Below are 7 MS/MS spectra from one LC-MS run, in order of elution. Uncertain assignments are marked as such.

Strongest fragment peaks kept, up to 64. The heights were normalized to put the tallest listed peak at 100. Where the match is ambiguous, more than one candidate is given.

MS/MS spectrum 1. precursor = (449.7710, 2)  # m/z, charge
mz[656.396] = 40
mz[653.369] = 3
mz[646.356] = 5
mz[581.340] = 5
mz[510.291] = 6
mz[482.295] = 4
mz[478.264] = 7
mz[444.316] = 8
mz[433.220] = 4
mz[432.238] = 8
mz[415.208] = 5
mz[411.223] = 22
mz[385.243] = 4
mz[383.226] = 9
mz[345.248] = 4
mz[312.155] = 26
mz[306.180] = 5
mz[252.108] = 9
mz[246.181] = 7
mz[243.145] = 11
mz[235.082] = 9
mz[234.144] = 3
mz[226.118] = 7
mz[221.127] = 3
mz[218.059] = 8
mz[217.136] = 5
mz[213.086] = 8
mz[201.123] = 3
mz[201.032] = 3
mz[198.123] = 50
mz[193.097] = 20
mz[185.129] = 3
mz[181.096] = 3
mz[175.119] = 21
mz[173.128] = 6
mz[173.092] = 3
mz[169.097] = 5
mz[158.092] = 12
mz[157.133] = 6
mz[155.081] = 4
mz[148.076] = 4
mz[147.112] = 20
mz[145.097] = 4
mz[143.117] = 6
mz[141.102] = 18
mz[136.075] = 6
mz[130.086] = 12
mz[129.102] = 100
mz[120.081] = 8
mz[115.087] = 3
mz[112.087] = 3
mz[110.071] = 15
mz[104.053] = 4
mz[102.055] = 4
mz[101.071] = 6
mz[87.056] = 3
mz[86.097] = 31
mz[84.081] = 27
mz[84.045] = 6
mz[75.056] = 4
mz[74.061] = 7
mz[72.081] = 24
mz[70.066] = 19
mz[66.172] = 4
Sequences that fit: {"[+57.0215]-GKPDVVVK": "toss-up", "GK[+57.0215]PDVVVK": "long shot"}
Localization is not certain.
Assigned peaks under the best match: immonium P = 70.07; immonium V = 72.08; immonium K-NH3 = 84.08; a1 = 87.06; y1-H2O = 129.10; y1-NH3 = 130.09; y1 = 147.11; b2-NH3 = 226.12; b2 = 243.15; y2 = 246.18; PDV internal = 312.16; y3 = 345.25; PDVV internal = 411.22; y4 = 444.32; PDVVV internal = 510.29; y6 = 656.40

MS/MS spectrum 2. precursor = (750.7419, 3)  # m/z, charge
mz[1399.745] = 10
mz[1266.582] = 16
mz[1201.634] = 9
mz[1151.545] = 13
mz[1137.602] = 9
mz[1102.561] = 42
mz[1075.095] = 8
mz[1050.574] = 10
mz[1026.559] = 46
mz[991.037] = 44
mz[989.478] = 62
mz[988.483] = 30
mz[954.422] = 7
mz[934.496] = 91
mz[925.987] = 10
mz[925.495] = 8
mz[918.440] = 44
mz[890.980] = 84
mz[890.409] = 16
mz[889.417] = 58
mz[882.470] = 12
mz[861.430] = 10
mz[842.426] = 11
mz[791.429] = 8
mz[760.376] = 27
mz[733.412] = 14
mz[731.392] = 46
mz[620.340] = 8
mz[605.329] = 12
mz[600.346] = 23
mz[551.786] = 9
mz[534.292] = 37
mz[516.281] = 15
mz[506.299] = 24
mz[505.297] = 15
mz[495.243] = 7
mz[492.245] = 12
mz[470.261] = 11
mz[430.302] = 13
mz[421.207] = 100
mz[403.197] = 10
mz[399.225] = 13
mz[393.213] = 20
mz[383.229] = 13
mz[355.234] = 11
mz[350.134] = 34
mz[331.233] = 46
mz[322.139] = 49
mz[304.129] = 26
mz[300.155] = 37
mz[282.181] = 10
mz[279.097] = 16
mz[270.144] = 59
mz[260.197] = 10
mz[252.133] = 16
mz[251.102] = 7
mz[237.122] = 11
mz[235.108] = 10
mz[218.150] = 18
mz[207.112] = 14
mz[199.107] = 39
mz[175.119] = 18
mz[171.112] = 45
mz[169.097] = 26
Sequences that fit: {"TPALSPQRPLTTQQPQ[+0.9840]SGTLK": "very likely"}
Modified residues: deamidation on Q16
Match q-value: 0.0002
Taxon: Mus musculus
Assigned peaks: a2 = 171.11; b2 = 199.11; b3-H2O = 252.13; y2 = 260.20; b3 = 270.14; PAL internal = 282.18; a4 = 355.23; b4 = 383.23; b5 = 470.26; y5 = 505.30; y7 = 731.39; y8-NH3 = 842.43; y16-NH3^2+ = 882.47; y16^2+ = 890.98; y17-H2O^2+ = 925.50; y17-NH3^2+ = 925.99; y17^2+ = 934.50; y18^2+ = 991.04; y19^2+ = 1026.56; y13 = 1399.75

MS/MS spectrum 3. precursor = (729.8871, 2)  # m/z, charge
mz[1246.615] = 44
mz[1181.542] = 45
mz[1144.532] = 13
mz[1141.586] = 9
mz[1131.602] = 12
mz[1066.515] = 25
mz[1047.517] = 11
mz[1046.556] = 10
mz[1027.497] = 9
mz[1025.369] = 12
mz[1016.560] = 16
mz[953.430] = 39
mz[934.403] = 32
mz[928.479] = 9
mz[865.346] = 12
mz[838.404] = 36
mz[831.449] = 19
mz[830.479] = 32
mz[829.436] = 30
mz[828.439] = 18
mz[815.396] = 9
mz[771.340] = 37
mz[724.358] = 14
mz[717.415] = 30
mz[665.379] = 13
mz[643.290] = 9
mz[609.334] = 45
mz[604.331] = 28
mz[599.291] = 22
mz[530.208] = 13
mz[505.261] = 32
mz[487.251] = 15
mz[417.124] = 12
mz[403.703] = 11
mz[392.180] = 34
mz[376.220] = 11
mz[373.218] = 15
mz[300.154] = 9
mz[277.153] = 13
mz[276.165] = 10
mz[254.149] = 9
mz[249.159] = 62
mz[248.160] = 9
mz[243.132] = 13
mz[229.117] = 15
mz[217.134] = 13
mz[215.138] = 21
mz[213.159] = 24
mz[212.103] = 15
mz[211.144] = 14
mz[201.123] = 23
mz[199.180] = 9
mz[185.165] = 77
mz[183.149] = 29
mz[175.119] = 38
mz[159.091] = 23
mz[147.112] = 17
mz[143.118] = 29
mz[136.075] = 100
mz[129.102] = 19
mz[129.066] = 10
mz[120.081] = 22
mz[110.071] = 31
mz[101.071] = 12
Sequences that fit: {"VLDDGELLVQ[+0.9840]QTK": "very likely"}
Modified residues: deamidation on Q10
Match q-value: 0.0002
Taxon: Mus musculus
Assigned peaks: immonium Q = 101.07; y1-H2O = 129.10; y1 = 147.11; a2 = 185.17; b2 = 213.16; y2 = 248.16; GEL internal = 300.15; y3 = 376.22; DDGE internal = 417.12; y4-H2O = 487.25; y4 = 505.26; y5 = 604.33; y6 = 717.42; b7-H2O = 724.36; y9 = 1016.56; y11 = 1246.62

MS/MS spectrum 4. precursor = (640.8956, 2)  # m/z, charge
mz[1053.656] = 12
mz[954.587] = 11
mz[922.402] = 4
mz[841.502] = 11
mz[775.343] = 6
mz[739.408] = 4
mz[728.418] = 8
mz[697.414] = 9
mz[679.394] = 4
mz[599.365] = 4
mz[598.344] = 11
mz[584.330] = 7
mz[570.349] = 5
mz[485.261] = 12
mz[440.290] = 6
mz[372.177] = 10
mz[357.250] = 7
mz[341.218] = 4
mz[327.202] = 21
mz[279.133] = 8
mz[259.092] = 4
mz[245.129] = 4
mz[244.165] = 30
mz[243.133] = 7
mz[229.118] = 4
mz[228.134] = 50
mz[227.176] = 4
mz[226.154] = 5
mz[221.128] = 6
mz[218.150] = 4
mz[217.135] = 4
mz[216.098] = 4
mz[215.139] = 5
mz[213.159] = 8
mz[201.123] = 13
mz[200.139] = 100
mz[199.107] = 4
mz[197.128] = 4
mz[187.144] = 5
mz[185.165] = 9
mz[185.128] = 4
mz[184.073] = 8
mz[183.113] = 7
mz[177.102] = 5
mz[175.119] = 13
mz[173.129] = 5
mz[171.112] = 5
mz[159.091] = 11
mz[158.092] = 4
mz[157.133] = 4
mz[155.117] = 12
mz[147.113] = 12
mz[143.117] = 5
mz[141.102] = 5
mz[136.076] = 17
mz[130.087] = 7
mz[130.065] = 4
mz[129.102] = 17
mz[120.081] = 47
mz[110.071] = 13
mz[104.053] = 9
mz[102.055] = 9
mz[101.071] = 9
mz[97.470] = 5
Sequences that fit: {"[+57.0215]-GIVLLEELLPK": "likely"}
Assigned peaks: immonium E = 102.06; y1-H2O = 129.10; y1-NH3 = 130.09; y1 = 147.11; IV-CO internal = 185.17; a2 = 200.14; IV internal = 213.16; LE-CO internal = 215.14; y2-H2O = 226.15; LL internal = 227.18; b2 = 228.13; LE internal = 243.13; y2 = 244.17; EE internal = 259.09; b3 = 327.20; y3 = 357.25; LEE internal = 372.18; b4 = 440.29; LLEE internal = 485.26; y6 = 728.42; y7 = 841.50; y8 = 954.59; y9 = 1053.66

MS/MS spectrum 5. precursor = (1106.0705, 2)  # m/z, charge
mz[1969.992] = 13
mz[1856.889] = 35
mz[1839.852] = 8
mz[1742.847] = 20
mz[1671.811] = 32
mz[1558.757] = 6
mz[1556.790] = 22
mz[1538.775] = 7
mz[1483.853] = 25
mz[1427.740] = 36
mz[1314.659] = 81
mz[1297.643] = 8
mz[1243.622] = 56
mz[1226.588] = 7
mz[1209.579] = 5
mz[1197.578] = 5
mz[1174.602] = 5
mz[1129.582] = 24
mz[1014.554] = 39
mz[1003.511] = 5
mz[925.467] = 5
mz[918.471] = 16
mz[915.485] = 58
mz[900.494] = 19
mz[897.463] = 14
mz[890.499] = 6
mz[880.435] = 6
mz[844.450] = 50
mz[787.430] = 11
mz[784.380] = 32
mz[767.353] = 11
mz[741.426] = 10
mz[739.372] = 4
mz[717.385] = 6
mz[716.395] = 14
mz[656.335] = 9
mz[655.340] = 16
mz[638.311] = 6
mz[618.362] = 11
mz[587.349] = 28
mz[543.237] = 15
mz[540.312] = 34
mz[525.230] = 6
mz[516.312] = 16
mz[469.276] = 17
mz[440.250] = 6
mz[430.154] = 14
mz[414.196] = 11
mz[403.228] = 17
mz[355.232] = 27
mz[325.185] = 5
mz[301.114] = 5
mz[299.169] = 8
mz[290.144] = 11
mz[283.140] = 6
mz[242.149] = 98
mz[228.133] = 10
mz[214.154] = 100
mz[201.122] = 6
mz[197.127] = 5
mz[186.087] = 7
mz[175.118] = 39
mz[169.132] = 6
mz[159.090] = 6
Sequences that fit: {"[+57.0215]-ALINADELANDVAGAEALLDR": "toss-up"}
Assigned peaks: y1 = 175.12; NA internal = 186.09; a2 = 214.15; IN internal = 228.13; b2 = 242.15; y2 = 290.14; INA internal = 299.17; NAD internal = 301.11; b3 = 355.23; y3 = 403.23; INAD internal = 414.20; NADE internal = 430.15; b4 = 469.28; y4 = 516.31; b5 = 540.31; y5 = 587.35; b6-NH3 = 638.31; b6 = 655.34; y6 = 716.40; b7-NH3 = 767.35; b7 = 784.38; y7 = 787.43; y8 = 844.45; b8-NH3 = 880.44; b8 = 897.46; y9 = 915.49; y10 = 1014.55; y11 = 1129.58; b11 = 1197.58; y12-NH3 = 1226.59; y12 = 1243.62; y13-NH3 = 1297.64; y13 = 1314.66; y14 = 1427.74; y15-H2O = 1538.78; y15 = 1556.79; y16 = 1671.81; y17 = 1742.85; y18-NH3 = 1839.85; y18 = 1856.89

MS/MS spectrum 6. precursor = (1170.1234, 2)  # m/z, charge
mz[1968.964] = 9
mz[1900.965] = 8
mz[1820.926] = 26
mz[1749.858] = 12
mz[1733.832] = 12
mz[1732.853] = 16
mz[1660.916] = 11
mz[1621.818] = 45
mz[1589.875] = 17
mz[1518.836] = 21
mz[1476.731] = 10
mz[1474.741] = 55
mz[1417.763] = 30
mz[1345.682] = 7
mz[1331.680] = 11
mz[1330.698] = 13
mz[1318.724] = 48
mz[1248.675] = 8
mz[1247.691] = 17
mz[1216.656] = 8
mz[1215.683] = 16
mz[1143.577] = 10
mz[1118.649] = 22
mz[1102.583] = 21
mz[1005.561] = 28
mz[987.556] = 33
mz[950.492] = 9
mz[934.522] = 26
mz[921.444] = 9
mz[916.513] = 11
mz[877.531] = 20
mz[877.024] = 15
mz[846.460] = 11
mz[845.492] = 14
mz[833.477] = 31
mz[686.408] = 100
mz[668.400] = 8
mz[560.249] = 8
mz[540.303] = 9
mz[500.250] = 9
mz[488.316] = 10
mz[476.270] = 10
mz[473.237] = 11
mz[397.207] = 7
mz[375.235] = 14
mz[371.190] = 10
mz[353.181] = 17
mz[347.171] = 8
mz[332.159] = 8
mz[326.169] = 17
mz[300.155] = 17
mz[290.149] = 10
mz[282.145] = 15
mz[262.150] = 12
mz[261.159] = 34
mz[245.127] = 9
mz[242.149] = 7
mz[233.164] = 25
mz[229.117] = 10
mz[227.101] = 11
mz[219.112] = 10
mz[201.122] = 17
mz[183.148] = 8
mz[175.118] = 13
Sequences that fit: {"FLLSGC[+57.0215]AATVAELATFPLDLTK picked at isotope +1": "near certain"}
Modified residues: carbamidomethylation on C6
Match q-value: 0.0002
Taxon: Mus musculus
Assigned peaks: LS internal = 201.12; LD internal = 229.12; a2 = 233.16; FP internal = 245.13; b2 = 261.16; VAE-H2O internal = 282.15; VAE internal = 300.16; PLD internal = 326.17; FPLD internal = 473.24; y4 = 476.27; PLDLT internal = 540.30; y6-H2O = 668.40; y6 = 686.41; y7 = 833.48; y8-H2O = 916.51; b9 = 921.44; y8 = 934.52; y9-H2O = 987.56; y9 = 1005.56; y10 = 1118.65; y11 = 1247.69; y12 = 1318.72; y14 = 1518.84; y15 = 1589.88; y16 = 1660.92; y17 = 1820.93

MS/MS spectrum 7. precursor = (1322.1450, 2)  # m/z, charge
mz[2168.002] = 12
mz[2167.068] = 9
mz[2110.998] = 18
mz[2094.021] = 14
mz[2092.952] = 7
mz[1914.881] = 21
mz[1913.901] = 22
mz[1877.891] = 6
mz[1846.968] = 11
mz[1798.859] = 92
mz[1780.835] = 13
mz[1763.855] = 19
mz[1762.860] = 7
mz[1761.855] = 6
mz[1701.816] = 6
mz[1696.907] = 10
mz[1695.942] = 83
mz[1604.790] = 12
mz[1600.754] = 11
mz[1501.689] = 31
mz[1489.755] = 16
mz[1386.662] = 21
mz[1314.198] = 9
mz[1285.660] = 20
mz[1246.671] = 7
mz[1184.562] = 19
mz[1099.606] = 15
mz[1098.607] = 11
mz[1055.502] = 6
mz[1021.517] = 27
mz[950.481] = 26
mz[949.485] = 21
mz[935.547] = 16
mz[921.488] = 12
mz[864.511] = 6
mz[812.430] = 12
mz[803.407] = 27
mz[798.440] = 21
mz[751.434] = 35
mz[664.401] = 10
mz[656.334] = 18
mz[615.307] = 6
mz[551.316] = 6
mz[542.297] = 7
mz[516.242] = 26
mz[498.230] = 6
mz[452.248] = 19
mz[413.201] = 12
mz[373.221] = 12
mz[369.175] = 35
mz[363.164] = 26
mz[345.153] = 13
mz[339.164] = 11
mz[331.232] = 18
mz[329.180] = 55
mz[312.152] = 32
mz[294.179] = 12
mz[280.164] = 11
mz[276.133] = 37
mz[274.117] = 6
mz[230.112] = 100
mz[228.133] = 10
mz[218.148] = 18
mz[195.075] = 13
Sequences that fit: {"TQVFGPVDPTVN[+0.9840]TTYAFFNTFFK picked at isotope +1": "very likely"}
Modified residues: deamidation on N12
Taxon: Mus musculus
Assigned peaks: QV internal = 228.13; b2 = 230.11; y2 = 294.18; b3-NH3 = 312.15; b3 = 329.18; FNT-H2O internal = 345.15; FNT internal = 363.16; GPVD internal = 369.18; VDPT internal = 413.20; b5-NH3 = 516.24; y4 = 542.30; y5 = 656.33; y6 = 803.41; y7 = 950.48; y8 = 1021.52; y18^2+ = 1055.50; y9 = 1184.56; y11 = 1386.66; y12 = 1501.69; y13 = 1600.75; y14 = 1701.82; y15-H2O = 1780.84; y15 = 1798.86; y16 = 1913.90; y18-NH3 = 2092.95; y19 = 2167.07

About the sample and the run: The sample material stems from Mus musculus. The sample: genotype: wild type. Proteins were cut into peptides with trypsin. Spectra were recorded on Q Exactive Plus using HCD fragmentation.